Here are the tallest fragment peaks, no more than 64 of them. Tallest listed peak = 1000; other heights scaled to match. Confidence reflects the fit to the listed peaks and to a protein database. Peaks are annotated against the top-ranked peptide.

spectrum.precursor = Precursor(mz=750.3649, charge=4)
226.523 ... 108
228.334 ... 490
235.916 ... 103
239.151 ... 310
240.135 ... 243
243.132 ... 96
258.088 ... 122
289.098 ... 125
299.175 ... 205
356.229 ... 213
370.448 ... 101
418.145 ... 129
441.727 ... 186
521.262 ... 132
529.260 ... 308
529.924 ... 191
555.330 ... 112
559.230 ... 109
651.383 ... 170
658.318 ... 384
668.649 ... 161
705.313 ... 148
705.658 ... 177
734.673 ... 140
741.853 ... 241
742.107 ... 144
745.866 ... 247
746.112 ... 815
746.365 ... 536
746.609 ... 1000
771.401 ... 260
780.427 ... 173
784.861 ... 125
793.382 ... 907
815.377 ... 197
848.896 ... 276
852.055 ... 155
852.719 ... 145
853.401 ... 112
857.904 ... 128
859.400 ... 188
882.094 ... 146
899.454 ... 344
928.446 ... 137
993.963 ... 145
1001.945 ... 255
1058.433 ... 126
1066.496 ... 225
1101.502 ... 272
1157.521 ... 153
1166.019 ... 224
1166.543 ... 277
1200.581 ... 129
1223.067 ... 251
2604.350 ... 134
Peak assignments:
m/z 521.262: y5
m/z 658.318: y6 +H
m/z 771.401: y7 +I
m/z 899.454: y8 +Q
m/z 1200.581: y11 +DSV
m/z 793.382: y14++ +PC[Carbamidomethyl]K
m/z 529.260: y14+++
m/z 857.904: y15++ +E
m/z 1001.945: y17++ +C[Carbamidomethyl]Q
m/z 1101.502: y19++ +AQ
m/z 734.673: y19+++
m/z 1166.019: y20++ +E
m/z 815.377: y21+++ +L
m/z 356.229: b3 +QKV
m/z 555.330: b5 +AQ
m/z 441.727: y8-NH3++
m/z 784.861: y14-NH3++
m/z 848.896: y15-H2O++
m/z 1157.521: y20-NH3++
m/z 239.151: b2-H2O
m/z 240.135: b2-NH3
m/z 651.383: b6-NH3
m/z 780.427: b7-NH3
m/z 745.866: prec-H2O++++
m/z 746.112: prec-NH3++++
m/z 243.132: int LE
m/z 289.098: int QC[Carbamidomethyl]
m/z 746.365: prec-NH3++++ 13C
Plausible peptides:
- QKVAQLEAQC[Carbamidomethyl]QEPC[Carbamidomethyl]KDSVQIHDTTGK, probability 90%
Modifications: carbamidomethylation on C10 and carbamidomethylation on C14 | Mass error: +0.7 ppm | Backbone bonds with an ion: 12 of 25 | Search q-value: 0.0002 | From protein: Fibrinogen gamma chain (Fgg, Q8VCM7) | Order taken from the database: Q1-V3, A4-Q5, A8-Q9, C10-Q11, P13-K15, D16-V18, D22-K26

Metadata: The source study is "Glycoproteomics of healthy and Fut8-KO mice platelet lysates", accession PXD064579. The sample material stems from Mus musculus. The sample: material: platelet lysate; extract: HILIC glycopeptide enrichment of tryptic peptides. The proteins were cleaved with trypsin. For these measurements the instrument was Orbitrap Exploris 480 and fragmentation was done by HCD.